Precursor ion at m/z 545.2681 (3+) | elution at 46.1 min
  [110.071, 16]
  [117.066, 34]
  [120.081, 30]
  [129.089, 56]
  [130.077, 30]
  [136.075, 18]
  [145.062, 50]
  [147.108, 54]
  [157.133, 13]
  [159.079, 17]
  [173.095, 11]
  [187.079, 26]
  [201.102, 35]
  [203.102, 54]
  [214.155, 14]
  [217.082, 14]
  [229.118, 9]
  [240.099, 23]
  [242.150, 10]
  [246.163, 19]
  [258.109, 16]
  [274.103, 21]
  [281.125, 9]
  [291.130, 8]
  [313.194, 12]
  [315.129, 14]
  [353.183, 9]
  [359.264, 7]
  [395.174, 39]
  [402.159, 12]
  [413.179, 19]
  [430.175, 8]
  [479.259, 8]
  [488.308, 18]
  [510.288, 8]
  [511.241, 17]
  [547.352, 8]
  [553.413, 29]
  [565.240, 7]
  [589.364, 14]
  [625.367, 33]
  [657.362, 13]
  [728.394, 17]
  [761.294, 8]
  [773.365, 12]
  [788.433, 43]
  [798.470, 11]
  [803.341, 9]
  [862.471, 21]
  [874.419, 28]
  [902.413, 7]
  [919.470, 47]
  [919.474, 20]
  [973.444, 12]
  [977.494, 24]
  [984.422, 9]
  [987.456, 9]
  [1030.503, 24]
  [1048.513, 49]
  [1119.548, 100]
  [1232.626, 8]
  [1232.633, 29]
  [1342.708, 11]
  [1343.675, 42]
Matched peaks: 110.071 = H immonium; 117.066 = a2; 136.075 = Y immonium; 145.062 = b2; 214.155 = int(QL-CO); 240.099 = int(EQ-H2O); 242.150 = int(QL); 258.109 = int(EQ); 274.103 = b3; 315.129 = int(GEQ); 359.264 = y3; 402.159 = b4; 430.175 = int(YHE); 479.259 = int(HELV); 488.308 = y4; 625.367 = y5; 788.433 = y6; 919.470 = y7; 1030.503 = y8-H2O; 1048.513 = y8; 1119.548 = y9; 1232.633 = y10; 1343.675 = y11-NH3
Proposed sequence: SGEQLAEMYHELVK (prob. 99%)
Modified residues: none
Calculated monoisotopic mass: 1632.7818 Da
Error: +0.4 ppm
Intensity explained: 45%
Backbone bonds with an ion: 10 of 13
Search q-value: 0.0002
Precursor neutral mass: 1632.782 Da
Order taken from the database: S1-G2, L12-K14

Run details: Digested with trypsin.